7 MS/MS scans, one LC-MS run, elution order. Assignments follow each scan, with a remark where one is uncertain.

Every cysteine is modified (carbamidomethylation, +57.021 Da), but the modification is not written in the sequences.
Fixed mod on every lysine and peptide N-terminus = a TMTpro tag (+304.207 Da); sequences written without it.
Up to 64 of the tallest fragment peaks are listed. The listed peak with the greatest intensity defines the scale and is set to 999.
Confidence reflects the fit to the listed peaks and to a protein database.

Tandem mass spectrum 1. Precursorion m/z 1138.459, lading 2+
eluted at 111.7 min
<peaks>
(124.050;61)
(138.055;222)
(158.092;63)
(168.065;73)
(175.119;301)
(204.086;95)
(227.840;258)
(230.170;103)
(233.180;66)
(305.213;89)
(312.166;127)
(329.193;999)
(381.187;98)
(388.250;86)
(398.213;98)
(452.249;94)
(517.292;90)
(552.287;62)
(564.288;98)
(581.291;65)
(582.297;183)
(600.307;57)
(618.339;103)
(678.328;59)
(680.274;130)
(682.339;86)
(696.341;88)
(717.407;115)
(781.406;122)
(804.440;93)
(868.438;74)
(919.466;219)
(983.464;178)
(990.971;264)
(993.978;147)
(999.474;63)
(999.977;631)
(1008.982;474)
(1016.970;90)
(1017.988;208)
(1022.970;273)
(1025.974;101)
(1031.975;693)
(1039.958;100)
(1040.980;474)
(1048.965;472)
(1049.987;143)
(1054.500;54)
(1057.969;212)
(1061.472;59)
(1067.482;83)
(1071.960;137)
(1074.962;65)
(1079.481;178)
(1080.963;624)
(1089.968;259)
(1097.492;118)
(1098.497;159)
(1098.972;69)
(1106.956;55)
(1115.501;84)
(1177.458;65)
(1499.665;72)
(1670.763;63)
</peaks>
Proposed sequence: M(+15.99)ETVSN(+0.98)AS(+79.97)SSSNPS(+79.97)SPGR [80%]
Neutral mass: 2274.903 Da
Fragment assignments:
<peaks>
(124.050;61) <unknown>
(138.055;222) <unknown>
(158.092;63) <y1-NH3>
(168.065;73) <unknown>
(175.119;301) <y1>
(204.086;95) <unknown>
(227.840;258) <unknown>
(230.170;103) <unknown>
(233.180;66) <unknown>
(305.213;89) <tag ion>
(312.166;127) <y3-NH3>
(329.193;999) <y3>
(381.187;98) <unknown>
(388.250;86) <unknown>
(398.213;98) <y4-H2O>
(452.249;94) <b1>
(517.292;90) <b2-CH4SO>
(552.287;62) <unknown>
(564.288;98) <unknown>
(581.291;65) <b2>
(582.297;183) <y6-H3PO4>
(600.307;57) <unknown>
(618.339;103) <b3-CH4SO>
(678.328;59) <unknown>
(680.274;130) <y6>
(682.339;86) <b3>
(696.341;88) <y7-H3PO4>
(717.407;115) <b4-CH4SO>
(781.406;122) <b4>
(804.440;93) <b5-CH4SO>
(868.438;74) <b5>
(919.466;219) <b6-CH4SO>
(983.464;178) <b6>
(990.971;264) <unknown>
(993.978;147) <unknown>
(999.474;63) <unknown>
(999.977;631) <unknown>
(1008.982;474) <unknown>
(1016.970;90) <unknown>
(1017.988;208) <unknown>
(1022.970;273) <unknown>
(1025.974;101) <unknown>
(1031.975;693) <unknown>
(1039.958;100) <unknown>
(1040.980;474) <unknown>
(1048.965;472) <unknown>
(1049.987;143) <unknown>
(1054.500;54) <b7>
(1057.969;212) <unknown>
(1061.472;59) <unknown>
(1067.482;83) <unknown>
(1071.960;137) <unknown>
(1074.962;65) <unknown>
(1079.481;178) <unknown>
(1080.963;624) <unknown>
(1089.968;259) <unknown>
(1097.492;118) <unknown>
(1098.497;159) <unknown>
(1098.972;69) <unknown>
(1106.956;55) <unknown>
(1115.501;84) <unknown>
(1177.458;65) <unknown>
(1499.665;72) <unknown>
(1670.763;63) <unknown>
</peaks>

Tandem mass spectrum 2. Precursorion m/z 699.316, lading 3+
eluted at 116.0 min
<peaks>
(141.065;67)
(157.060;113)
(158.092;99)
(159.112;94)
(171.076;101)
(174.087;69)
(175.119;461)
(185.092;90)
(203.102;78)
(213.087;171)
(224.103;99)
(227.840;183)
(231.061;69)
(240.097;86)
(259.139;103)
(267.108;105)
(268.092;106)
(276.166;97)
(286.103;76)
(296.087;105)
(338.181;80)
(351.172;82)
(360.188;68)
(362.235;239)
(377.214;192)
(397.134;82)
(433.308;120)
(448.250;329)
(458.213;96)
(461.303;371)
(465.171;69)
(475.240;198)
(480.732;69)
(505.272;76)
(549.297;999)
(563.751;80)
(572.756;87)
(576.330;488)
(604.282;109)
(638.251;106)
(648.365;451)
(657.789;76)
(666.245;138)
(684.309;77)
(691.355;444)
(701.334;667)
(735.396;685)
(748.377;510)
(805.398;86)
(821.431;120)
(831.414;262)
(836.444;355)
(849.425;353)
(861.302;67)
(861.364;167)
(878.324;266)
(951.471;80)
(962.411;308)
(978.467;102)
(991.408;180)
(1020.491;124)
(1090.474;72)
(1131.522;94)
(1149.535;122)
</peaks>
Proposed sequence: GVDDGTES(+79.97)DTSVTATTR [99%]
Protein's organism: Homo sapiens | Neutral mass: 2094.926 Da | Peptide ends: one end was not made by the enzyme
Fragment assignments:
<peaks>
(141.065;67) <unknown>
(157.060;113) <unknown>
(158.092;99) <y1-NH3>
(159.112;94) <unknown>
(171.076;101) <unknown>
(174.087;69) <unknown>
(175.119;461) <y1>
(185.092;90) <int. TT-H2O>
(203.102;78) <int. TT>
(213.087;171) <unknown>
(224.103;99) <unknown>
(227.840;183) <unknown>
(231.061;69) <int. DD>
(240.097;86) <unknown>
(259.139;103) <y2-NH3>
(267.108;105) <unknown>
(268.092;106) <unknown>
(276.166;97) <y2>
(286.103;76) <unknown>
(296.087;105) <unknown>
(338.181;80) <unknown>
(351.172;82) <unknown>
(360.188;68) <y3-NH3>
(362.235;239) <b1>
(377.214;192) <y3>
(397.134;82) <unknown>
(433.308;120) <a2>
(448.250;329) <y4>
(458.213;96) <unknown>
(461.303;371) <b2>
(465.171;69) <unknown>
(475.240;198) <unknown>
(480.732;69) <unknown>
(505.272;76) <unknown>
(549.297;999) <y5>
(563.751;80) <unknown>
(572.756;87) <unknown>
(576.330;488) <b3>
(604.282;109) <unknown>
(638.251;106) <unknown>
(648.365;451) <y6>
(657.789;76) <unknown>
(666.245;138) <unknown>
(684.309;77) <unknown>
(691.355;444) <b4>
(701.334;667) <unknown>
(735.396;685) <y7>
(748.377;510) <b5>
(805.398;86) <unknown>
(821.431;120) <a6>
(831.414;262) <b6-H2O>
(836.444;355) <y8>
(849.425;353) <b6>
(861.302;67) <unknown>
(861.364;167) <unknown>
(878.324;266) <unknown>
(951.471;80) <y9>
(962.411;308) <unknown>
(978.467;102) <b7>
(991.408;180) <unknown>
(1020.491;124) <y10-H3PO4>
(1090.474;72) <unknown>
(1131.522;94) <unknown>
(1149.535;122) <y11-H3PO4>
</peaks>

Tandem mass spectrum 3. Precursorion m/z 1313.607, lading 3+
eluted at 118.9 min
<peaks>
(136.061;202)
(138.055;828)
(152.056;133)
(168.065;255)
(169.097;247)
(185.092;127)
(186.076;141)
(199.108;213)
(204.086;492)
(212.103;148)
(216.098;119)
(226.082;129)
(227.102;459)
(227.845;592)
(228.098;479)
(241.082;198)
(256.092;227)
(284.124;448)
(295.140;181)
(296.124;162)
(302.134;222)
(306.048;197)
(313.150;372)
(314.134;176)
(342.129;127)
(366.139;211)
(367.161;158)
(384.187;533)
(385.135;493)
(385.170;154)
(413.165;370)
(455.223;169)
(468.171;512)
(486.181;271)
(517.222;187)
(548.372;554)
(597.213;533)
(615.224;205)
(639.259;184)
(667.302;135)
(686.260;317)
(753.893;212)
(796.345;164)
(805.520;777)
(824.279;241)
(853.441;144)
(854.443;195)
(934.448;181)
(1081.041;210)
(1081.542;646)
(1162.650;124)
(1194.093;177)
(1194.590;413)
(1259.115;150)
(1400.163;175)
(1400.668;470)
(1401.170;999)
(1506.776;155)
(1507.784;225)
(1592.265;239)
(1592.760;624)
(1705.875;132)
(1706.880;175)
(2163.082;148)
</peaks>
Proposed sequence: TEAAPS(+79.97)QAPADEPEPESAAAQSQENQDTRPK [60%]; else T(+79.97)EAAPSQAPADEPEPESAAAQSQENQDTRPK [15%]
The peaks do not settle the modification site.
Neutral mass: 3937.799 Da
Fragment assignments, taking the likeliest candidate:
<peaks>
(136.061;202) <unknown>
(138.055;828) <unknown>
(152.056;133) <unknown>
(168.065;255) <unknown>
(169.097;247) <unknown>
(185.092;127) <unknown>
(186.076;141) <unknown>
(199.108;213) <unknown>
(204.086;492) <unknown>
(212.103;148) <unknown>
(216.098;119) <unknown>
(226.082;129) <unknown>
(227.102;459) <unknown>
(227.845;592) <unknown>
(228.098;479) <unknown>
(241.082;198) <unknown>
(256.092;227) <unknown>
(284.124;448) <unknown>
(295.140;181) <unknown>
(296.124;162) <unknown>
(302.134;222) <unknown>
(306.048;197) <unknown>
(313.150;372) <unknown>
(314.134;176) <unknown>
(342.129;127) <unknown>
(366.139;211) <unknown>
(367.161;158) <unknown>
(384.187;533) <unknown>
(385.135;493) <unknown>
(385.170;154) <unknown>
(413.165;370) <unknown>
(455.223;169) <unknown>
(468.171;512) <unknown>
(486.181;271) <unknown>
(517.222;187) <unknown>
(548.372;554) <y2>
(597.213;533) <unknown>
(615.224;205) <unknown>
(639.259;184) <unknown>
(667.302;135) <unknown>
(686.260;317) <unknown>
(753.893;212) <y10 2+>
(796.345;164) <unknown>
(805.520;777) <y4>
(824.279;241) <unknown>
(853.441;144) <y12 2+>
(854.443;195) <unknown>
(934.448;181) <unknown>
(1081.041;210) <y17 2+>
(1081.542;646) <unknown>
(1162.650;124) <y7>
(1194.093;177) <y19 2+>
(1194.590;413) <y19 2+ iso1>
(1259.115;150) <unknown>
(1400.163;175) <y23 2+>
(1400.668;470) <y23 2+ iso1>
(1401.170;999) <y23 2+ iso2>
(1506.776;155) <y10>
(1507.784;225) <y10 iso1>
(1592.265;239) <unknown>
(1592.760;624) <unknown>
(1705.875;132) <y12>
(1706.880;175) <y12 iso1>
(2163.082;148) <unknown>
</peaks>

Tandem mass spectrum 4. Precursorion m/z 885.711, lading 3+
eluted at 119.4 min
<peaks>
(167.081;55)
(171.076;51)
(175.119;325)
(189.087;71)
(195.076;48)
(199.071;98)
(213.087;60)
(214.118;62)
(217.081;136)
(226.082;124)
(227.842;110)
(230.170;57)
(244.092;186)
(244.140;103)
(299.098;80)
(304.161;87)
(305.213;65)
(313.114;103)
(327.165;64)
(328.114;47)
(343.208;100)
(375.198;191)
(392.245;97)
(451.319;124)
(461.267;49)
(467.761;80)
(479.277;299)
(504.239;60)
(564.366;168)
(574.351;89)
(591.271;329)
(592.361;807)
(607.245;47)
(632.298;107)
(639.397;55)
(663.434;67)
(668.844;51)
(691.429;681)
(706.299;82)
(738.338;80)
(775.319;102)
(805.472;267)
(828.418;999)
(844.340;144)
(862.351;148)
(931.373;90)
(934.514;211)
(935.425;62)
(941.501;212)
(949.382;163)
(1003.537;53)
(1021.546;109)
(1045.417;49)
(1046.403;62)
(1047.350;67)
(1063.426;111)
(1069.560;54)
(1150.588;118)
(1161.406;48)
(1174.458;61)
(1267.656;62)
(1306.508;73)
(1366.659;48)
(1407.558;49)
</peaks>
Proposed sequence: SSLVNESETN(+0.98)QNSS(+79.97)SDSEAER [85%]
Protein's organism: Homo sapiens | Neutral mass: 2654.111 Da
Fragment assignments:
<peaks>
(167.081;55) <unknown>
(171.076;51) <unknown>
(175.119;325) <y1>
(189.087;71) <int. ES-CO>
(195.076;48) <unknown>
(199.071;98) <int. ES-H2O>
(213.087;60) <unknown>
(214.118;62) <int. VN>
(217.081;136) <int. ES>
(226.082;124) <int. NE-H2O>
(227.842;110) <unknown>
(230.170;57) <unknown>
(244.092;186) <int. NE>
(244.140;103) <unknown>
(299.098;80) <unknown>
(304.161;87) <y2>
(305.213;65) <tag ion>
(313.114;103) <unknown>
(327.165;64) <unknown>
(328.114;47) <unknown>
(343.208;100) <unknown>
(375.198;191) <y3>
(392.245;97) <b1>
(451.319;124) <unknown>
(461.267;49) <b2-H2O>
(467.761;80) <unknown>
(479.277;299) <b2>
(504.239;60) <y4>
(564.366;168) <a3>
(574.351;89) <b3-H2O>
(591.271;329) <y5>
(592.361;807) <b3>
(607.245;47) <unknown>
(632.298;107) <unknown>
(639.397;55) <unknown>
(663.434;67) <a4>
(668.844;51) <unknown>
(691.429;681) <b4>
(706.299;82) <y6>
(738.338;80) <unknown>
(775.319;102) <y7-H2O>
(805.472;267) <b5>
(828.418;999) <unknown>
(844.340;144) <unknown>
(862.351;148) <y8-H3PO4>
(931.373;90) <unknown>
(934.514;211) <b6>
(935.425;62) <unknown>
(941.501;212) <unknown>
(949.382;163) <y9-H3PO4>
(1003.537;53) <b7-H2O>
(1021.546;109) <b7>
(1045.417;49) <unknown>
(1046.403;62) <unknown>
(1047.350;67) <y9>
(1063.426;111) <y10-H3PO4>
(1069.560;54) <unknown>
(1150.588;118) <b8>
(1161.406;48) <y10>
(1174.458;61) <unknown>
(1267.656;62) <unknown>
(1306.508;73) <y12-H3PO4>
(1366.659;48) <b10>
(1407.558;49) <y13-H3PO4>
</peaks>

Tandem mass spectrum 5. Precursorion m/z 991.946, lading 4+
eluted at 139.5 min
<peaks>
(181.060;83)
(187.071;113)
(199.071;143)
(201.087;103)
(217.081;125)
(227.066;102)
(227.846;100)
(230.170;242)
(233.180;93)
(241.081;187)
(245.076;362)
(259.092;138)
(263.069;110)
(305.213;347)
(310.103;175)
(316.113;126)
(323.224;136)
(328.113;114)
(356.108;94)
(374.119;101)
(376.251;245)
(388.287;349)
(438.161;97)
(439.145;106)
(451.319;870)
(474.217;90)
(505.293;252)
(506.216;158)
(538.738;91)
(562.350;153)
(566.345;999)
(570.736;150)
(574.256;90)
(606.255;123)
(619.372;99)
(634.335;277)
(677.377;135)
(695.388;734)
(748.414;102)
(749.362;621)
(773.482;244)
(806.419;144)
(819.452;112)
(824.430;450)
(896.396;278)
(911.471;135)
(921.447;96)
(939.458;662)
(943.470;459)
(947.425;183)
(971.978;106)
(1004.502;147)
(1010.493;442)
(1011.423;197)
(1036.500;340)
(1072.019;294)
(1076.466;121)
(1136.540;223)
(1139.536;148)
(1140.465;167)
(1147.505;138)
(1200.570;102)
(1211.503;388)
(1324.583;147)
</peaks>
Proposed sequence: AEEDM(+15.99)DEAIEKGEAEQS(+79.97)EEEADEEDK selected as M+1 [99%]
Protein's organism: Homo sapiens | Neutral mass: 3963.755 Da (M+1 peak)
Fragment assignments:
<peaks>
(181.060;83) <unknown>
(187.071;113) <int. GE>
(199.071;143) <unknown>
(201.087;103) <int. EA>
(217.081;125) <int. ED-CO>
(227.066;102) <int. ED-H2O>
(227.846;100) <unknown>
(230.170;242) <unknown>
(233.180;93) <unknown>
(241.081;187) <int. EE-H2O>
(245.076;362) <int. ED>
(259.092;138) <int. EE>
(263.069;110) <int. DM(+15.99)>
(305.213;347) <tag ion>
(310.103;175) <unknown>
(316.113;126) <int. DEA>
(323.224;136) <unknown>
(328.113;114) <unknown>
(356.108;94) <int. EED-H2O>
(374.119;101) <int. EED>
(376.251;245) <b1>
(388.287;349) <unknown>
(438.161;97) <unknown>
(439.145;106) <unknown>
(451.319;870) <y1>
(474.217;90) <unknown>
(505.293;252) <b2>
(506.216;158) <unknown>
(538.738;91) <unknown>
(562.350;153) <int. EK>
(566.345;999) <y2>
(570.736;150) <unknown>
(574.256;90) <unknown>
(606.255;123) <unknown>
(619.372;99) <int. EKG>
(634.335;277) <b3>
(677.377;135) <y3-H2O>
(695.388;734) <y3>
(748.414;102) <int. EKGE>
(749.362;621) <b4>
(773.482;244) <unknown>
(806.419;144) <y4-H2O>
(819.452;112) <unknown>
(824.430;450) <y4>
(896.396;278) <b5>
(911.471;135) <unknown>
(921.447;96) <y5-H2O>
(939.458;662) <y5>
(943.470;459) <b11 2+>
(947.425;183) <b6-CH4SO>
(971.978;106) <b12 2+>
(1004.502;147) <unknown>
(1010.493;442) <y6>
(1011.423;197) <b6>
(1036.500;340) <b13 2+>
(1072.019;294) <b14 2+>
(1076.466;121) <b7-CH4SO>
(1136.540;223) <b15 2+>
(1139.536;148) <y7>
(1140.465;167) <b7>
(1147.505;138) <b8-CH4SO>
(1200.570;102) <b16 2+>
(1211.503;388) <b8>
(1324.583;147) <b9>
</peaks>

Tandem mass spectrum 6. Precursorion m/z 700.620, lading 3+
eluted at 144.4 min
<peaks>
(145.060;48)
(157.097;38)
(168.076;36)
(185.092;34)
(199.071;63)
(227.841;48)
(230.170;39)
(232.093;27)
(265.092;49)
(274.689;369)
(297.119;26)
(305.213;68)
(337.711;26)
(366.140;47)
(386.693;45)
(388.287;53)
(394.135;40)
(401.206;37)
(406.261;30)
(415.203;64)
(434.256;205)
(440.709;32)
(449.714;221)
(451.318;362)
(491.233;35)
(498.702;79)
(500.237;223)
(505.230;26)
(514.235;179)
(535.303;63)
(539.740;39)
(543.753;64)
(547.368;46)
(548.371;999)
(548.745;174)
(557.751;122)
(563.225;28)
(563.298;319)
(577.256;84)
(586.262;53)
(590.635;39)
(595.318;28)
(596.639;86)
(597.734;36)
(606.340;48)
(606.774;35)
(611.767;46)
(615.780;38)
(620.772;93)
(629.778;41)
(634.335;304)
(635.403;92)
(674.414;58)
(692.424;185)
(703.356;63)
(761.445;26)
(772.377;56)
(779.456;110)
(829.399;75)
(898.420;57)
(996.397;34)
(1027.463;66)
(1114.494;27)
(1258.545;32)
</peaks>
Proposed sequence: EEAS(+79.97)S(+79.97)GS(+79.97)ESGSPK [75%]; else EEAS(+79.97)SGS(+79.97)ES(+79.97)GSPK [10%]; else EEASS(+79.97)GS(+79.97)ES(+79.97)GSPK [5%]
The peaks do not settle the modification site.
Protein's organism: Homo sapiens | Neutral mass: 2098.838 Da
Fragment assignments, taking the likeliest candidate:
<peaks>
(145.060;48) <int. SG>
(157.097;38) <int. SP-CO>
(168.076;36) <unknown>
(185.092;34) <int. SP>
(199.071;63) <unknown>
(227.841;48) <unknown>
(230.170;39) <unknown>
(232.093;27) <int. SGS>
(265.092;49) <unknown>
(274.689;369) <y2 2+>
(297.119;26) <unknown>
(305.213;68) <tag ion>
(337.711;26) <y4-H2O 2+>
(366.140;47) <unknown>
(386.693;45) <unknown>
(388.287;53) <unknown>
(394.135;40) <unknown>
(401.206;37) <unknown>
(406.261;30) <a1>
(415.203;64) <unknown>
(434.256;205) <b1>
(440.709;32) <unknown>
(449.714;221) <unknown>
(451.318;362) <y1>
(491.233;35) <unknown>
(498.702;79) <unknown>
(500.237;223) <unknown>
(505.230;26) <unknown>
(514.235;179) <unknown>
(535.303;63) <a2>
(539.740;39) <unknown>
(543.753;64) <unknown>
(547.368;46) <unknown>
(548.371;999) <y2>
(548.745;174) <unknown>
(557.751;122) <unknown>
(563.225;28) <unknown>
(563.298;319) <b2>
(577.256;84) <unknown>
(586.262;53) <unknown>
(590.635;39) <unknown>
(595.318;28) <unknown>
(596.639;86) <unknown>
(597.734;36) <unknown>
(606.340;48) <a3>
(606.774;35) <unknown>
(611.767;46) <unknown>
(615.780;38) <unknown>
(620.772;93) <unknown>
(629.778;41) <unknown>
(634.335;304) <b3>
(635.403;92) <y3>
(674.414;58) <y4-H2O>
(692.424;185) <y4>
(703.356;63) <b4-H3PO4>
(761.445;26) <y5-H2O>
(772.377;56) <unknown>
(779.456;110) <y5>
(829.399;75) <unknown>
(898.420;57) <unknown>
(996.397;34) <unknown>
(1027.463;66) <unknown>
(1114.494;27) <unknown>
(1258.545;32) <unknown>
</peaks>

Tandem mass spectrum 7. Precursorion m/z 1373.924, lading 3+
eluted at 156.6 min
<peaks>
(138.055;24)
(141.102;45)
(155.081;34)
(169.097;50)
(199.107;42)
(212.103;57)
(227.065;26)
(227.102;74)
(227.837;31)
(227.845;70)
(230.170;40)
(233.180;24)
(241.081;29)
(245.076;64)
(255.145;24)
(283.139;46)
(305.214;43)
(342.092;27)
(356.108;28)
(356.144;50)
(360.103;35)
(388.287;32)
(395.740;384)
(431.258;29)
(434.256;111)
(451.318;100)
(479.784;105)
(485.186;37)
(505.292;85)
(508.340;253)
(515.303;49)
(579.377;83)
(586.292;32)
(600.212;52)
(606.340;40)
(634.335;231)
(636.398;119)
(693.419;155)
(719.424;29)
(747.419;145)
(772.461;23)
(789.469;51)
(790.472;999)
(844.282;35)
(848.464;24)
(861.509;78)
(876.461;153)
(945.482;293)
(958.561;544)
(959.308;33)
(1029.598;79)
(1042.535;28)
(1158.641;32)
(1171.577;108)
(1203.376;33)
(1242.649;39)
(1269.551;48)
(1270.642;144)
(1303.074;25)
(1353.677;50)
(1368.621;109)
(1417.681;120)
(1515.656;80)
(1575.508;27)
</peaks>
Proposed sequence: EAELES(+79.97)PEVM(+15.99)PEEEDEDDEDGGEEAPAPGGAGK selected as M+1 [99%]
Protein's organism: Homo sapiens | Neutral mass: 4118.750 Da (M+1 peak)
Fragment assignments:
<peaks>
(138.055;24) <unknown>
(141.102;45) <int. AP-CO>
(155.081;34) <int. PG>
(169.097;50) <int. AP>
(199.107;42) <int. PE-CO>
(212.103;57) <int. PGG>
(227.065;26) <int. ED-H2O>
(227.102;74) <int. PE>
(227.837;31) <unknown>
(227.845;70) <unknown>
(230.170;40) <unknown>
(233.180;24) <unknown>
(241.081;29) <unknown>
(245.076;64) <int. ED>
(255.145;24) <unknown>
(283.139;46) <int. APGG>
(305.214;43) <tag ion>
(342.092;27) <int. DED-H2O>
(356.108;28) <unknown>
(356.144;50) <int. PEE>
(360.103;35) <int. DED>
(388.287;32) <unknown>
(395.740;384) <y6 2+>
(431.258;29) <y7 2+>
(434.256;111) <b1>
(451.318;100) <y1>
(479.784;105) <y8 2+>
(485.186;37) <int. PEEE>
(505.292;85) <b2>
(508.340;253) <y2>
(515.303;49) <y9 2+>
(579.377;83) <y3>
(586.292;32) <unknown>
(600.212;52) <int. PEEED>
(606.340;40) <a3>
(634.335;231) <b3>
(636.398;119) <y4>
(693.419;155) <y5>
(719.424;29) <a4>
(747.419;145) <b4>
(772.461;23) <unknown>
(789.469;51) <unknown>
(790.472;999) <y6>
(844.282;35) <unknown>
(848.464;24) <a5>
(861.509;78) <y7>
(876.461;153) <b5>
(945.482;293) <b6-H3PO4>
(958.561;544) <y8>
(959.308;33) <unknown>
(1029.598;79) <y9>
(1042.535;28) <b7-H3PO4>
(1158.641;32) <y10>
(1171.577;108) <b8-H3PO4>
(1203.376;33) <unknown>
(1242.649;39) <unknown>
(1269.551;48) <b8>
(1270.642;144) <b9-H3PO4>
(1303.074;25) <unknown>
(1353.677;50) <unknown>
(1368.621;109) <b9>
(1417.681;120) <b10-H3PO4>
(1515.656;80) <b10>
(1575.508;27) <unknown>
</peaks>

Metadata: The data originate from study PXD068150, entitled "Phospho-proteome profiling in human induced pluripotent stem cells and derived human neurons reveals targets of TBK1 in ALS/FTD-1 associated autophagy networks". Derived from Homo sapiens. Protein digestion was performed with trypsin. Tandem mass spectra were obtained by HCD.